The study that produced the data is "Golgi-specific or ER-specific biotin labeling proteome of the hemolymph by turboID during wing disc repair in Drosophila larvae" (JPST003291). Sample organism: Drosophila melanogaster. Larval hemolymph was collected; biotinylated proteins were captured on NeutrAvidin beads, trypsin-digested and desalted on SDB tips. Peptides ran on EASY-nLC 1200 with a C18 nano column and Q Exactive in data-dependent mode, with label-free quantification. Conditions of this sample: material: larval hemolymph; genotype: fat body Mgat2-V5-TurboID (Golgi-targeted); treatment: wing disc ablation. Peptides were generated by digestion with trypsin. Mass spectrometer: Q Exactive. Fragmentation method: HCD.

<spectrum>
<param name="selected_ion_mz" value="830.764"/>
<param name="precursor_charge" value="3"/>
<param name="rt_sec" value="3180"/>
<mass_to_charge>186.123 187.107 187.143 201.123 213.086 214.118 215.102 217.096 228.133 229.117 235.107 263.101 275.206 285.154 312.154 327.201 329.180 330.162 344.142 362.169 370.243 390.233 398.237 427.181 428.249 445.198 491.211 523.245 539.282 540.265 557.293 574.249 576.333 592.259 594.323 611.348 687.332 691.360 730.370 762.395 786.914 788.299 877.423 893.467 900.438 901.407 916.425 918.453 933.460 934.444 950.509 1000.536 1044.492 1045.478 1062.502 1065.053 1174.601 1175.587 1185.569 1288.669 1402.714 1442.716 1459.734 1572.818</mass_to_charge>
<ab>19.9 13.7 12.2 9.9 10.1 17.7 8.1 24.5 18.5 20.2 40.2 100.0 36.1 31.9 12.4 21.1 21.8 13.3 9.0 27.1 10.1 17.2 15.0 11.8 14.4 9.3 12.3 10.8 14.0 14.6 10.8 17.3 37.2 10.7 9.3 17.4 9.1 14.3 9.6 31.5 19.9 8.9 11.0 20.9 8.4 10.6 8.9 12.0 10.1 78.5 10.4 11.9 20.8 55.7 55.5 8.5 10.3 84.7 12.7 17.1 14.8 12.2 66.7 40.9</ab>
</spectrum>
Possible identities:
1) FDVETINVLGNIIQGN(deam)ADSVDKK (prob. 99%)
Elemental formula: C108H176N28O39
Monoisotopic mass: 2489.2649 Da
Explained intensity: 86%
Bonds covered: 18 of 22
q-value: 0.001
Ion assignments: 263.10 -> b2, 1175.59 -> y11, 934.44 -> y9, 1459.73 -> y14, 1045.48 -> y10-NH3, 1062.50 -> y10, 1572.82 -> y15, 235.11 -> a2, 576.33 -> y5, 275.21 -> y2, 285.15 -> int. LGN, 762.40 -> y7, 362.17 -> b3, 329.18 -> int. TIN, 327.20 -> int. INV, 893.47 -> y17^2, 1044.49 -> y10-H2O, 229.12 -> int. VE, 786.91 -> y15^2, 186.12 -> int. NV-CO, 228.13 -> int. IN, 214.12 -> int. NV, 574.25 -> b5-H2O, 390.23 -> y3, 1288.67 -> y12, 398.24 -> int. LGNI, 1402.71 -> y13, 428.25 -> int. TINV, 691.36 -> y6, 187.11 -> y3-NH3^2, 330.16 -> int. VET, 1185.57 -> b11-NH3, 312.15 -> int. VET-H2O, 491.21 -> b4, 1442.72 -> y14-NH3, 918.45 -> b8, 1000.54 -> y19^2, 877.42 -> y8, 523.25 -> y10-NH3^2, 592.26 -> b5, 201.12 -> int. VE-CO, 730.37 -> y14^2, 687.33 -> b6-H2O, 344.14 -> int. DVE, 916.43 -> y9-H2O, 1065.05 -> y20^2, 900.44 -> b8-H2O, 215.10 -> int. DV